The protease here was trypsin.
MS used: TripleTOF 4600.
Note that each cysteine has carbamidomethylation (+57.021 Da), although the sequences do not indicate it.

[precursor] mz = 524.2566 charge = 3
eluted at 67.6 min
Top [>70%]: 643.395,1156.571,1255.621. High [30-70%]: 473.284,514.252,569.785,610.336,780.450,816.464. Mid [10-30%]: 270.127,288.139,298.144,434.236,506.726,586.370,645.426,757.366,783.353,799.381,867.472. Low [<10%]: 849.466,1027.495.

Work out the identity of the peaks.
a2 at 288.139, y8++ at 434.236, y4 at 473.284, y9++ at 514.252, y10-H2O++ at 569.785, y5 at 586.370, y6 at 643.395, y7 at 780.450, y8-H2O at 849.466, y8 at 867.472, y9 at 1027.495, y10 at 1156.571, y11 at 1255.621

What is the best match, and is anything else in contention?
EWVECSHGIGQIR (confidence 99%)

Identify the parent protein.
NADH dehydrogenase [ubiquinone] iron-sulfur protein 5 (ndufs5.L, Q7T0P5), residues 39 to 51.

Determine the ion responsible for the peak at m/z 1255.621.
The signal at m/z 1255.621 is annotated y11: the last 11 residues (VECSHGIGQIR), charge 1+.